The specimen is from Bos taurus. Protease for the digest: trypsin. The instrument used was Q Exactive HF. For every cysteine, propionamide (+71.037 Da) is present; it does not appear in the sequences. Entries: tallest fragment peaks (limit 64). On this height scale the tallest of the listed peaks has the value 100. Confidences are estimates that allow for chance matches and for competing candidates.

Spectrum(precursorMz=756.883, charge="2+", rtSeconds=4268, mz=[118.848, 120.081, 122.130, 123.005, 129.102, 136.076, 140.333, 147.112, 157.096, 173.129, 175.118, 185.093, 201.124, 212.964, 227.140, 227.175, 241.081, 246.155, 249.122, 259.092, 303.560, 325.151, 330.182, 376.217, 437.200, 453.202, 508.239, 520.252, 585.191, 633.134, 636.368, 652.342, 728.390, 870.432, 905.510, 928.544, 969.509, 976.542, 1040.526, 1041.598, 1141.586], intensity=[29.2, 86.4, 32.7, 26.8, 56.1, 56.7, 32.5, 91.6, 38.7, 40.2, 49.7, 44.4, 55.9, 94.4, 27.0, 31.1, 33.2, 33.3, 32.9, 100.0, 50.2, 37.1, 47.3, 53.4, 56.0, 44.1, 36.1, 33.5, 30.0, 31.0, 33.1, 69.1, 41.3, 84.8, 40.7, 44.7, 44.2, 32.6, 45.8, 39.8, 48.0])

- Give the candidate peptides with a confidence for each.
    EELTAVM(+15.99)SFLTQK [high]

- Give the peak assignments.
  147.112 y1+, 376.217 y3+, 636.368 y5+, 870.432 y7+, 969.509 y8+, 1040.526 y9+, 1141.586 y10+, 259.092 b2+, 129.102 y1-H2O+, 905.510 y8-CH4SO+, 976.542 y9-CH4SO+, 241.081 b2-H2O+, 120.081 imm(F)

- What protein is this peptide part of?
  Amine oxidase [copper-containing] 3 (AOC3, Q9TTK6), residues 66 to 78; number of other genes with the same peptide: 1.

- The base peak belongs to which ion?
  The ion observed at m/z 259.092 is b2+. It represents the first 2 residues (EE), charge 1+.

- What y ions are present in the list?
  y1, y3, y5, y7, y8, y9 and y10.